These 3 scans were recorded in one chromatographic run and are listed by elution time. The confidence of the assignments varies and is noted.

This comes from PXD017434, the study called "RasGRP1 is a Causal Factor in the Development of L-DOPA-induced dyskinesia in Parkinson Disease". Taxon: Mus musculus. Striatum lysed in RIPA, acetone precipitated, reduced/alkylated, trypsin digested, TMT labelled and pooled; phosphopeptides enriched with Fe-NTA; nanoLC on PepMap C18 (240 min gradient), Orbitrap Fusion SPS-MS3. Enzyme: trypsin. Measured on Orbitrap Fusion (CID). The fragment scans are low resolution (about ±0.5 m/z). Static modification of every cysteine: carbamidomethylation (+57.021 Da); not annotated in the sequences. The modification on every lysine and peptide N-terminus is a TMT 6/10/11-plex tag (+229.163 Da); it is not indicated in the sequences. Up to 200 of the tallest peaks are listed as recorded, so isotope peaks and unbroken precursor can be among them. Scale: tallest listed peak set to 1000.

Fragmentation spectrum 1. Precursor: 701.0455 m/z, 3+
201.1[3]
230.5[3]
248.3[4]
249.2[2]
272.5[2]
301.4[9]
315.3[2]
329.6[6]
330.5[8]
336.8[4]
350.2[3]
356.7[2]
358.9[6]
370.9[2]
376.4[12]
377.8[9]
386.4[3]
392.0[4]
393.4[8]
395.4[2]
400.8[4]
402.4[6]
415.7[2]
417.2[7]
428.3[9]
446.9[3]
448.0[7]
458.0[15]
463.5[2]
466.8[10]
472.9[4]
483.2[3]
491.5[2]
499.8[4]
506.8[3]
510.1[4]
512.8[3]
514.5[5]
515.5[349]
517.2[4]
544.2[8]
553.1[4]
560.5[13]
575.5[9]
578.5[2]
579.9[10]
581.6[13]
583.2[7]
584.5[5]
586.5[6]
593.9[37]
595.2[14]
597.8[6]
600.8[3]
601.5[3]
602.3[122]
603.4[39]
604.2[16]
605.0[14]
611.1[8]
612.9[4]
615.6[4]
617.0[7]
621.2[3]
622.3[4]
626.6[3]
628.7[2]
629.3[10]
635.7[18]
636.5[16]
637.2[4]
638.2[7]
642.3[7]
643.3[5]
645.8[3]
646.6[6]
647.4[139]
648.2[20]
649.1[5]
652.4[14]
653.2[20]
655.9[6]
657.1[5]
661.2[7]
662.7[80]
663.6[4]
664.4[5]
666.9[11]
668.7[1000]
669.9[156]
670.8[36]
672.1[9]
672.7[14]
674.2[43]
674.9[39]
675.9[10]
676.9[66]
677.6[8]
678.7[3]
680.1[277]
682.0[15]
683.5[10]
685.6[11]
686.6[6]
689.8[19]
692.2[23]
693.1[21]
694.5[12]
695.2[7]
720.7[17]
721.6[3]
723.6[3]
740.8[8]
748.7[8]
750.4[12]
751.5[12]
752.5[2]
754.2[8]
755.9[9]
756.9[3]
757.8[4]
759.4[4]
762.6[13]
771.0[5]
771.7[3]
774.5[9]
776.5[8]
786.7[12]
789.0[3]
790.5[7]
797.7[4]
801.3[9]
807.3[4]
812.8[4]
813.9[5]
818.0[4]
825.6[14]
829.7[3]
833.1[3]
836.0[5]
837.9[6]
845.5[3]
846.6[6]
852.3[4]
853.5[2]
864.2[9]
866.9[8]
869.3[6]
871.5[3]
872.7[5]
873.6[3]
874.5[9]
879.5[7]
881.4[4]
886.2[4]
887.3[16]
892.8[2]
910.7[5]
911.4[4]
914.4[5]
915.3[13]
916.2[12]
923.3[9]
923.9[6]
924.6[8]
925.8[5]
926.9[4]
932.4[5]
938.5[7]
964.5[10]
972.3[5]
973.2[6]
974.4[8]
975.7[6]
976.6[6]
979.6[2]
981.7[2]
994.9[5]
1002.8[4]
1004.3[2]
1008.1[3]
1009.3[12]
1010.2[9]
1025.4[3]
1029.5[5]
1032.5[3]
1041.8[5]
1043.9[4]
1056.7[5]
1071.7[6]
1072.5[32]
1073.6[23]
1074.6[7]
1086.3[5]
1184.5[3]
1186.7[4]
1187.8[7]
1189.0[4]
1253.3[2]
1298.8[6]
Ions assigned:
602.3	y3+
1072.5	y7+
515.5	b5++
668.7	prec-H3PO4+++
603.4	y3+ iso1
1073.6	y7+ iso1
Plausible peptides:
#1 VVKEDGVM[Oxidation]S[Phospho]PEK	confident, 99%
Bond coverage: 2 of 11 | Protein: Reticulon-4 (Rtn4, Q99P72)

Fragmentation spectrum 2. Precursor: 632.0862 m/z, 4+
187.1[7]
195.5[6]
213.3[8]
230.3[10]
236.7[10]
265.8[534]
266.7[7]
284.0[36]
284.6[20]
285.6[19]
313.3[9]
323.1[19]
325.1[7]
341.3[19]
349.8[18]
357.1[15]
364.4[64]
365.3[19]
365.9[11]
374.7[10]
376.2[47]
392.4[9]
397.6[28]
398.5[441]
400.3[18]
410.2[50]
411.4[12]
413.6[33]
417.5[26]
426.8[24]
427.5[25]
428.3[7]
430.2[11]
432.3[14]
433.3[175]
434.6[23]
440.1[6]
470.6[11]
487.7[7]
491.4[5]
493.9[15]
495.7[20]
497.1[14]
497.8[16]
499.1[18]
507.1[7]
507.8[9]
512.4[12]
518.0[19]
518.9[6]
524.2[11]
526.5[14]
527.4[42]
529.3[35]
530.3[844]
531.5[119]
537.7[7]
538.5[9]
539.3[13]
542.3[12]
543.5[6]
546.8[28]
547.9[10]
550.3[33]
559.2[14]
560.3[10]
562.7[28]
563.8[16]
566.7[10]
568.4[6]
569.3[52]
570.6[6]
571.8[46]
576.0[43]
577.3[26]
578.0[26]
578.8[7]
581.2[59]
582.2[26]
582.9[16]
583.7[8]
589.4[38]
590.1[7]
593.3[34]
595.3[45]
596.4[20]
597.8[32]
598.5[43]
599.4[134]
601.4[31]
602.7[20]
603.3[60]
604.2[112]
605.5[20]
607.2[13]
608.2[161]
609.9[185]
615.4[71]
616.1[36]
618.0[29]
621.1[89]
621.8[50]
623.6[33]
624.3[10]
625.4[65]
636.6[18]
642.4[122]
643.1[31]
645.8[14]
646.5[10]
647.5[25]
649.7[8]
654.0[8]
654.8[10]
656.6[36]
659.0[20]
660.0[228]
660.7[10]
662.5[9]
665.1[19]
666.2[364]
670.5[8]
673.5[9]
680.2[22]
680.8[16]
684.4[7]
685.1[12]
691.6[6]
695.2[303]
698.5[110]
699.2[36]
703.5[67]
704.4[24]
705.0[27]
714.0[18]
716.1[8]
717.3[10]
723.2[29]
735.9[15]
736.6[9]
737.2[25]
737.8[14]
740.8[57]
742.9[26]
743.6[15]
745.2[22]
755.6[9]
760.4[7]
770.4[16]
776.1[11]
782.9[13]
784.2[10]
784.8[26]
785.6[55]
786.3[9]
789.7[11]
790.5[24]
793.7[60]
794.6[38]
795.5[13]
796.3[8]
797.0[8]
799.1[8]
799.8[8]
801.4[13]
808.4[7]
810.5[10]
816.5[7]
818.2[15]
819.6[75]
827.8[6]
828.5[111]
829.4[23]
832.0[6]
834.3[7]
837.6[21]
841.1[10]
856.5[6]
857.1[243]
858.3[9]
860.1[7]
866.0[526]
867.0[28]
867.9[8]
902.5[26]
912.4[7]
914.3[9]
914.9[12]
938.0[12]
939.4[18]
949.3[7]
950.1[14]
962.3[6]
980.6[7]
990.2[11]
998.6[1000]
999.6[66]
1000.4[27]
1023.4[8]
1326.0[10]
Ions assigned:
376.2	y1+
433.3	y2+
530.3	y3+
265.8	y3++
601.4	y4+
698.5	y5+
398.5	y6++
569.3	y10++
902.5	b5+
695.2	b7++
837.6	b10++
866.0	b11++
998.6	b14++
703.5	b4-H3PO4+
745.2	b9-H3PO4++
828.5	b10-H2O++
857.1	b11-H2O++
531.5	y3+ iso1
704.4	b4-H3PO4+ iso1
Plausible peptides:
#1 QES[Phospho]FTKEPTSGPPAPGK	possible, 60%
#2 QESFT[Phospho]KEPTSGPPAPGK	unlikely, 35%
Localization is not certain.
Protein: Centrosomal protein of 170 kDa protein B (Cep170b, Q80U49)

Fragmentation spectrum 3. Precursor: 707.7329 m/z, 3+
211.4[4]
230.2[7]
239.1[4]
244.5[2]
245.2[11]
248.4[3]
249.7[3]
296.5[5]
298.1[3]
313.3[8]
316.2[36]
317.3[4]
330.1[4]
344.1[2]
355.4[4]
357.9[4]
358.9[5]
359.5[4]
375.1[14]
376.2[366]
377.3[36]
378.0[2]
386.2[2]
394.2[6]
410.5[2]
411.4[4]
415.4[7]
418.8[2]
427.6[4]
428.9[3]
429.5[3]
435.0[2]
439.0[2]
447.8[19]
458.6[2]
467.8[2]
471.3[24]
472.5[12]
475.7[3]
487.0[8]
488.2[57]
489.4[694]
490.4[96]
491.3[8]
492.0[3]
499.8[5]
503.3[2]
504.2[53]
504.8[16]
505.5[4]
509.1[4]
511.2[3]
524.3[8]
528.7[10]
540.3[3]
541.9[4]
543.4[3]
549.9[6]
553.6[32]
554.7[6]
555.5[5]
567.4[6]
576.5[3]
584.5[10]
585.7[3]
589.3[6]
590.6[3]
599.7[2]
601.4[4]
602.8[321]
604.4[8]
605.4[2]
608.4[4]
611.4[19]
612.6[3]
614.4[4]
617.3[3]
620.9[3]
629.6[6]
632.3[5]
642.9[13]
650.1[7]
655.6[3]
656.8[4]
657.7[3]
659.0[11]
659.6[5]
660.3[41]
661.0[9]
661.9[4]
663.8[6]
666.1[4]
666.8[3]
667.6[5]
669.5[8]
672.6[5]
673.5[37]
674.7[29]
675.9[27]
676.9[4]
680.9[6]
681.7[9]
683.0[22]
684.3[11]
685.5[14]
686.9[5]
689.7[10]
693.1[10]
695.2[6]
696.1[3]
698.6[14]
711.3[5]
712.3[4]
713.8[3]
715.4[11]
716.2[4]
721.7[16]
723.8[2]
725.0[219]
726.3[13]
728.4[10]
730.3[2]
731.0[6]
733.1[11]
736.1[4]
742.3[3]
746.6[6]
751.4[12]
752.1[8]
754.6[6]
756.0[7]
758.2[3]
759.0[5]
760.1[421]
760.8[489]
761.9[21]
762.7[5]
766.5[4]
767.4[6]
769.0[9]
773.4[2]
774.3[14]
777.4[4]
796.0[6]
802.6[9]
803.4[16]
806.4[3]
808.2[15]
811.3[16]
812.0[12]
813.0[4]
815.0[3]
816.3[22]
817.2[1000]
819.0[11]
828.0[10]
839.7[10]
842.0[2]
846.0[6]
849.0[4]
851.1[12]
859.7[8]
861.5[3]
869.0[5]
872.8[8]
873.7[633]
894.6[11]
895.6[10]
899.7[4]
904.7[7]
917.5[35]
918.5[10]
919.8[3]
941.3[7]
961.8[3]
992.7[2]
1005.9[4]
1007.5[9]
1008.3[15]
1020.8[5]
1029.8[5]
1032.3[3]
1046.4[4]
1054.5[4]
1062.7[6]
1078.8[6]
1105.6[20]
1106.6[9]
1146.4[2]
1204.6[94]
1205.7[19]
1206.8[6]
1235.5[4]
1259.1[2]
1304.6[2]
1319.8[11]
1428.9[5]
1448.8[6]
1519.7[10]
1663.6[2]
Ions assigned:
376.2	y1+
489.4	y2+
673.5	y4+
917.5	y6+
488.2	b2+
1105.6	b7+
1204.6	b8+
602.8	b8++
660.3	b9++
725.0	b10++
760.8	b11++
817.2	b12++
873.7	b13++
471.3	y2-H2O+
504.2	b7-H3PO4++
377.3	y1+ iso1
490.4	y2+ iso1
918.5	y6+ iso1
1205.7	b8+ iso1
Plausible peptides:
#1 EEPILT[Phospho]LVDEAIIK	confident, 99%
Bond coverage: 8 of 13 | Protein: Protein kinase C epsilon type (Prkce, P16054)